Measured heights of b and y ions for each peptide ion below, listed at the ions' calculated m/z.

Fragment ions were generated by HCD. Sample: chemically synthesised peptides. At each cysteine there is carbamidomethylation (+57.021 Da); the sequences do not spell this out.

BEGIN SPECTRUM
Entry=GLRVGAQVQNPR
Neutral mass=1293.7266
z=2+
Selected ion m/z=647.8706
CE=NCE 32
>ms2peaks
	mass 968.53 intensity 100 annotation y9
	mass 869.46 intensity 96 annotation y8
	mass 1023.57 intensity 75 annotation b10
	mass 272.17 intensity 54 annotation y2
	mass 909.53 intensity 43 annotation b9
	mass 171.11 intensity 36 annotation b2
	mass 327.21 intensity 35 annotation b3
	mass 682.40 intensity 35 annotation b7
	mass 175.12 intensity 31 annotation y1
	mass 781.47 intensity 30 annotation b8
	mass 514.27 intensity 24 annotation y4
	mass 613.34 intensity 24 annotation y5
	mass 741.40 intensity 20 annotation y6
	mass 812.44 intensity 15 annotation y7
END SPECTRUM

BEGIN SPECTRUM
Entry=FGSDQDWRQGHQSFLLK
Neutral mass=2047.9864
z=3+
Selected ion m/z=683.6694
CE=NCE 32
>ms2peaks
	mass 951.47 intensity 100 annotation y16++
	mass 951.95 intensity 94 annotation b16++
	mass 147.11 intensity 81 annotation y1
	mass 187.14 intensity 62 annotation y3++
	mass 700.38 intensity 62 annotation y11++
	mass 205.10 intensity 52 annotation b2
	mass 922.96 intensity 44 annotation y15++
	mass 260.20 intensity 31 annotation y2
	mass 765.33 intensity 31 annotation b13++
	mass 879.44 intensity 29 annotation y14++
	mass 895.41 intensity 27 annotation b15++
	mass 757.90 intensity 23 annotation y12++
	mass 838.86 intensity 23 annotation b14++
	mass 721.81 intensity 15 annotation b12++
	mass 607.38 intensity 12 annotation y5
	mass 735.44 intensity 12 annotation y6
	mass 292.13 intensity 10 annotation b3
	mass 373.28 intensity 10 annotation y3
	mass 657.78 intensity 10 annotation b11++
	mass 407.16 intensity 6 annotation b4
	mass 520.35 intensity 6 annotation y4
	mass 1177.50 intensity 6 annotation b10
	mass 436.75 intensity 4 annotation y7++
	mass 650.24 intensity 4 annotation b6
	mass 1057.58 intensity 4 annotation y9
END SPECTRUM

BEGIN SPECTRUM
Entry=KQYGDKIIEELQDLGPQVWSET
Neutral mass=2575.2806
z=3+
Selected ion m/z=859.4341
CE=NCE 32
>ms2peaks
	mass 780.90 intensity 100 annotation b13++
	mass 865.95 intensity 93 annotation b15++
	mass 978.51 intensity 80 annotation b17++
	mass 120.07 intensity 62 annotation y1
	mass 837.44 intensity 56 annotation b14++
	mass 1028.04 intensity 55 annotation b18++
	mass 336.14 intensity 51 annotation y3
	mass 522.22 intensity 49 annotation y4
	mass 249.11 intensity 44 annotation y2
	mass 592.27 intensity 33 annotation b5
	mass 833.45 intensity 29 annotation b7
	mass 720.37 intensity 27 annotation b6
	mass 946.54 intensity 25 annotation b8
	mass 723.39 intensity 24 annotation b12++
	mass 659.36 intensity 22 annotation b11++
	mass 602.81 intensity 20 annotation b10++
	mass 420.22 intensity 18 annotation b3
	mass 257.16 intensity 16 annotation b2
	mass 473.77 intensity 13 annotation b8++
	mass 846.40 intensity 13 annotation y7
	mass 903.42 intensity 13 annotation y8
	mass 1075.58 intensity 13 annotation b9
	mass 1204.62 intensity 13 annotation b10
	mass 538.29 intensity 11 annotation b9++
	mass 914.48 intensity 11 annotation b16++
	mass 621.29 intensity 9 annotation y5
	mass 417.23 intensity 7 annotation b7++
	mass 1317.70 intensity 7 annotation b11
	mass 477.25 intensity 5 annotation b4
	mass 1121.08 intensity 5 annotation b19++
	mass 1164.60 intensity 4 annotation b20++
	mass 749.35 intensity 2 annotation y6
END SPECTRUM

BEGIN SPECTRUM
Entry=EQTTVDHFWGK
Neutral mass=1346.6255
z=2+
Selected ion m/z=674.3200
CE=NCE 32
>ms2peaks
	mass 674.34 intensity 100 annotation y5
	mass 1090.53 intensity 93 annotation y9
	mass 204.13 intensity 92 annotation y2
	mass 789.37 intensity 90 annotation y6
	mass 390.21 intensity 76 annotation y3
	mass 989.48 intensity 66 annotation y8
	mass 537.28 intensity 64 annotation y4
	mass 888.44 intensity 55 annotation y7
	mass 258.11 intensity 52 annotation b2
	mass 545.77 intensity 27 annotation y9++
	mass 147.11 intensity 26 annotation y1
	mass 495.25 intensity 20 annotation y8++
	mass 811.36 intensity 10 annotation b7
	mass 958.43 intensity 10 annotation b8
	mass 359.16 intensity 9 annotation b3
	mass 444.72 intensity 8 annotation y7++
	mass 395.19 intensity 4 annotation y6++
	mass 609.80 intensity 4 annotation y10++
	mass 337.67 intensity 2 annotation y5++
	mass 460.20 intensity 2 annotation b4
	mass 1144.51 intensity 2 annotation b9
END SPECTRUM

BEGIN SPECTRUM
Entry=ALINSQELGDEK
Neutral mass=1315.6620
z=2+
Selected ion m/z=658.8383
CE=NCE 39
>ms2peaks
	mass 185.13 intensity 100 annotation b2
	mass 448.20 intensity 92 annotation y4
	mass 561.29 intensity 75 annotation y5
	mass 276.16 intensity 71 annotation y2
	mass 1019.46 intensity 54 annotation y9
	mass 905.42 intensity 45 annotation y8
	mass 690.33 intensity 40 annotation y6
	mass 147.11 intensity 23 annotation y1
	mass 391.18 intensity 21 annotation y3
	mass 1132.55 intensity 15 annotation y10
	mass 818.39 intensity 11 annotation y7
	mass 298.21 intensity 10 annotation b3
	mass 499.29 intensity 1 annotation b5
END SPECTRUM

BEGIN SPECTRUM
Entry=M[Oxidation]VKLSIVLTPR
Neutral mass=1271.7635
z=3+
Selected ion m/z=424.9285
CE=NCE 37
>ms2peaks
	mass 486.30 intensity 100 annotation y4
	mass 373.22 intensity 44 annotation y3
	mass 585.37 intensity 41 annotation y5
	mass 272.17 intensity 40 annotation y2
	mass 175.12 intensity 38 annotation y1
	mass 575.32 intensity 24 annotation b5
	mass 247.11 intensity 14 annotation b2
	mass 688.41 intensity 14 annotation b6
	mass 488.29 intensity 12 annotation b4
	mass 375.21 intensity 6 annotation b3
	mass 698.46 intensity 1 annotation y6
	mass 787.47 intensity 1 annotation b7
END SPECTRUM

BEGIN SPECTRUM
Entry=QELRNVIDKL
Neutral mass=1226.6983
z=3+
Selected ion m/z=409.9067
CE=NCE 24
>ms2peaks
	mass 488.31 intensity 100 annotation y4
	mass 375.22 intensity 72 annotation y3
	mass 548.81 intensity 47 annotation b9++
	mass 485.81 intensity 46 annotation y8++
	mass 429.26 intensity 32 annotation y7++
	mass 260.20 intensity 29 annotation y2
	mass 550.33 intensity 28 annotation y9++
	mass 132.10 intensity 26 annotation y1
	mass 258.11 intensity 7 annotation b2
	mass 968.52 intensity 7 annotation b8
	mass 244.66 intensity 6 annotation y4++
	mass 587.38 intensity 6 annotation y5
	mass 701.42 intensity 6 annotation y6
	mass 641.34 intensity 5 annotation b5
	mass 294.19 intensity 3 annotation y5++
	mass 370.71 intensity 3 annotation b6++
	mass 853.49 intensity 3 annotation b7
END SPECTRUM

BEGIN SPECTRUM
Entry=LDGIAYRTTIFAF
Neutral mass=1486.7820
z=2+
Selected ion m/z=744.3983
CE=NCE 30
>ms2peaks
	mass 166.09 intensity 100 annotation y1
	mass 1104.60 intensity 89 annotation b10
	mass 1089.57 intensity 70 annotation y9
	mass 237.12 intensity 66 annotation y2
	mass 286.14 intensity 58 annotation b3
	mass 1251.67 intensity 53 annotation b11
	mass 991.52 intensity 35 annotation b9
	mass 1018.54 intensity 30 annotation y8
	mass 229.12 intensity 25 annotation b2
	mass 1322.71 intensity 18 annotation b12
	mass 1259.68 intensity 17 annotation y11
	mass 496.26 intensity 15 annotation b9++
	mass 384.19 intensity 12 annotation y3
	mass 1374.71 intensity 12 annotation y12
	mass 399.22 intensity 10 annotation b4
	mass 789.43 intensity 10 annotation b7
	mass 855.47 intensity 10 annotation y7
	mass 890.47 intensity 9 annotation b8
END SPECTRUM

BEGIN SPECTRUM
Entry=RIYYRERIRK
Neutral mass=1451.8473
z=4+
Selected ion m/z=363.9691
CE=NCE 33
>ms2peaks
	mass 270.19 intensity 100 annotation b2
	mass 433.26 intensity 80 annotation b3
	mass 432.92 intensity 32 annotation y9+++
	mass 575.83 intensity 29 annotation b8++
	mass 346.53 intensity 20 annotation b7+++
	mass 436.25 intensity 19 annotation b9+++
	mass 395.23 intensity 15 annotation y8+++
	mass 441.24 intensity 14 annotation b6++
	mass 596.32 intensity 14 annotation b4
	mass 286.70 intensity 12 annotation y4++
	mass 351.22 intensity 12 annotation y5++
	mass 376.71 intensity 12 annotation b5++
	mass 384.22 intensity 10 annotation b8+++
	mass 519.29 intensity 10 annotation b7++
	mass 147.11 intensity 8 annotation y1
	mass 416.30 intensity 8 annotation y3
	mass 592.34 intensity 7 annotation y8++
	mass 208.65 intensity 5 annotation y3++
	mass 303.21 intensity 5 annotation y2
	mass 881.46 intensity 5 annotation b6
	mass 286.52 intensity 3 annotation y6+++
	mass 340.87 intensity 3 annotation y7+++
END SPECTRUM

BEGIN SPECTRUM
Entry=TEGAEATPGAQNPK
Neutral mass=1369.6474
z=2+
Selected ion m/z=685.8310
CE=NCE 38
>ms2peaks
	mass 711.38 intensity 100 annotation y7
	mass 288.12 intensity 42 annotation b3
	mass 231.10 intensity 33 annotation b2
	mass 812.43 intensity 22 annotation y8
	mass 358.21 intensity 18 annotation y3
	mass 244.17 intensity 15 annotation y2
	mass 883.46 intensity 15 annotation y9
	mass 359.16 intensity 10 annotation b4
	mass 614.33 intensity 9 annotation y6
	mass 1012.51 intensity 9 annotation y10
	mass 1140.56 intensity 8 annotation y12
	mass 356.19 intensity 6 annotation y7++
	mass 486.27 intensity 6 annotation y4
	mass 557.30 intensity 6 annotation y5
	mass 147.11 intensity 3 annotation y1
	mass 488.20 intensity 3 annotation b5
	mass 1083.54 intensity 2 annotation y11
	mass 559.24 intensity 1 annotation b6
END SPECTRUM